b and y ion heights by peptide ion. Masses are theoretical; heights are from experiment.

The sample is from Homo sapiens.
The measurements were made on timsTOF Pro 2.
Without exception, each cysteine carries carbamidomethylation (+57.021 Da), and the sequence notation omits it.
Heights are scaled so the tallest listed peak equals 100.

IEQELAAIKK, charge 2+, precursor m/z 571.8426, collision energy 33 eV
243.134 42 b2
275.208 67 y2
371.193 100 b3
388.292 74 y3
459.329 63 y4
500.235 25 b4
530.366 62 y5
643.450 56 y6
772.493 48 y7
868.477 27 b8
900.551 32 y8
1029.594 27 y9

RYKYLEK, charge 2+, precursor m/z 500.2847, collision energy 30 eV
276.155 29 y2
389.239 19 y3
448.267 58 b3
552.303 30 y4
611.330 100 b4
680.398 24 y5
724.414 66 b5
843.461 21 y6
853.457 94 b6

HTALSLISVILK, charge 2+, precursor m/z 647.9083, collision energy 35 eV
310.151 100 b3
373.281 31 y3
423.235 44 b4
510.267 43 b5
559.381 49 y5
623.351 60 b6
672.465 32 y6
736.435 52 b7
785.549 49 y7
823.467 28 b8
872.582 32 y8
922.536 44 b9
985.666 41 y9
1035.620 52 b10
1056.703 10 y10
1148.704 37 b11
1157.750 24 y11

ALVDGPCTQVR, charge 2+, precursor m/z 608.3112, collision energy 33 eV
399.224 64 b4
402.246 53 y3
503.294 43 y4
553.298 76 b6
663.324 8 y5
760.377 100 y6
817.398 38 y7
932.425 72 y8
1031.494 8 y9
1041.503 38 b10

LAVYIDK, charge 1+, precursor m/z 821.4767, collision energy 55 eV
262.140 91 y2
375.224 76 y3
447.260 72 b4
538.287 72 y4
637.356 100 y5
708.393 34 y6

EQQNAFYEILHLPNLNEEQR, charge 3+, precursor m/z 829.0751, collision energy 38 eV
432.220 25 y3
561.263 51 y4
571.247 71 b5
625.318 73 y10++
675.306 32 y5
681.860 56 y11++
743.870 52 b12++
788.390 23 y6
802.923 72 y13++
884.455 100 y14++
902.433 22 y7
957.989 71 y15++
993.508 66 y16++
999.485 78 y8
1010.421 42 b8
1050.529 61 y17++
1112.569 46 y9
1114.558 76 y18++
1123.505 30 b9
1249.628 18 y10
1362.712 54 y11